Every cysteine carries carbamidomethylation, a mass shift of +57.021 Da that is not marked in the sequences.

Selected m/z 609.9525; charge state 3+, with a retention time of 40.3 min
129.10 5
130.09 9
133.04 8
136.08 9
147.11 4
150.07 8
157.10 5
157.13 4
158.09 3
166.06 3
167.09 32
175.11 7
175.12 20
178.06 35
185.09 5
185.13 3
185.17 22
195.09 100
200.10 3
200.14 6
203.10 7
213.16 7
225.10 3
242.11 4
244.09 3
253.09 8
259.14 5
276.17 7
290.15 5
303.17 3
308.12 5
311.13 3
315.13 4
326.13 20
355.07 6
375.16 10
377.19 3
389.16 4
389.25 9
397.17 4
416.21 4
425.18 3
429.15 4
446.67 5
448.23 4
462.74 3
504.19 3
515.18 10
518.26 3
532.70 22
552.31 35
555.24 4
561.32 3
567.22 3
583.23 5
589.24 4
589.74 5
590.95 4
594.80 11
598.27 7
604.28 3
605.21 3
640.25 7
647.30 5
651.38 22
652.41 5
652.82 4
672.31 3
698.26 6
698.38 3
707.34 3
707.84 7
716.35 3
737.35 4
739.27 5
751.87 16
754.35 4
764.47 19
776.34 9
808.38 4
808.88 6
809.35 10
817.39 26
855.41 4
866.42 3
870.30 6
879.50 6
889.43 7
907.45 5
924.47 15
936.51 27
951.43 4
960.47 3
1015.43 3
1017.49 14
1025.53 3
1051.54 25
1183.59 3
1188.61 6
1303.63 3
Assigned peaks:
136.08	imm(Y)
158.09	y1-NH3
167.09	a2
175.12	y1
195.09	b2
200.10	AQ internal
225.10	DH-CO internal
244.09	QD internal
253.09	DH internal
259.14	y2-NH3
276.17	y2
308.12	b3-H2O
315.13	AQD internal
326.13	b3
389.16	b7++
389.25	y3
397.17	b4
446.67	b8++
532.70	b10++
552.31	y4
589.24	b11++
589.74	b11++ 13C
590.95	y15+++
594.80	y10++
604.28	p-NH3+++
640.25	b6
651.38	y5
707.34	y12-H2O++
707.84	y12-NH3++
716.35	y12++
751.87	y13++
764.47	y6
808.38	y14-H2O++
808.88	y14-NH3++
817.39	y14++
879.50	y7
936.51	y8
1051.54	y9
1188.61	y10
1303.63	y11
Top hit: GHMAQDHDGDLVYLTR [0.99]
Intensity explained: 58%
Bond coverage: 15 of 15
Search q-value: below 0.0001
Protein match: Peptide chain release factor 3 (prfC, A1B0I9)
Position in protein: 491-506
Taxon: Paracoccus denitrificans
Precursor neutral mass: 1826.836 Da
Order taken from the database: none
Probable co-eluting peptide: IVGGCCGTTPEHLAAMR [z=3] - b2 213.16, y3 377.19, y4 448.23, y5 561.32, y6 698.38, y8 924.47, y9 1025.53, y11 1183.59

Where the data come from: Organism(s): Paracoccus denitrificans PD1222. Sample details: strain: PD1222; material: cells; time: mid-exponential phase; extract: SDS lysate, tryptic peptides (SP3). Digestion protease: trypsin. Measured on Q Exactive.